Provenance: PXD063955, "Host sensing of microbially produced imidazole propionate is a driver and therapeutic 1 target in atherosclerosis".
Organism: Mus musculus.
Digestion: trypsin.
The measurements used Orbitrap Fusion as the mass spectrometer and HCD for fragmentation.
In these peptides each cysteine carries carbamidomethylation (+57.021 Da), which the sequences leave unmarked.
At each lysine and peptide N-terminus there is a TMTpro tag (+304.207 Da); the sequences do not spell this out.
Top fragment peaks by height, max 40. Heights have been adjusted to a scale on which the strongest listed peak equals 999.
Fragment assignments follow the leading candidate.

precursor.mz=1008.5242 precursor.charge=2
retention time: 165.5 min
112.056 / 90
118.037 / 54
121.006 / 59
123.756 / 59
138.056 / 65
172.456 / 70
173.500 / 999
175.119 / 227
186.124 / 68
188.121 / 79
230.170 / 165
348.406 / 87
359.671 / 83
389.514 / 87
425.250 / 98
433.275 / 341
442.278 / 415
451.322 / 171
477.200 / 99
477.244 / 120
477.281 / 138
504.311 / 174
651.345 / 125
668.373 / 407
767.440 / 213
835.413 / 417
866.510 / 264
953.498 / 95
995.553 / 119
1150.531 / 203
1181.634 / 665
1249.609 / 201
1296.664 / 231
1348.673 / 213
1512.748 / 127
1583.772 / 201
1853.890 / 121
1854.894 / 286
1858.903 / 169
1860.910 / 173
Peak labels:
y1 175.119
y4 442.278
y6 668.373
y7 767.440
y8 866.510
y9 995.553
y10 1181.634
y11 1296.664
y13 1512.748
y14 1583.772
b1 433.275
b2 504.311
b5 835.413
b7 1150.531
b8 1249.609
b9 1348.673
y4-NH3 425.250
y6-NH3 651.345
Putative IDs:
1) QASEDWEVVPEPVAR [0.99]
Chemical formula: C83[13C]7H139N21[15N]2O29
Calculated mass: 2015.0285 Da
Precursor mass error: +2.7 ppm
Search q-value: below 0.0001
Protein: Deoxycytidine kinase (Dck, P43346)
Order not fixed by the main ion series: S3-E4, P10-E11, P12-A14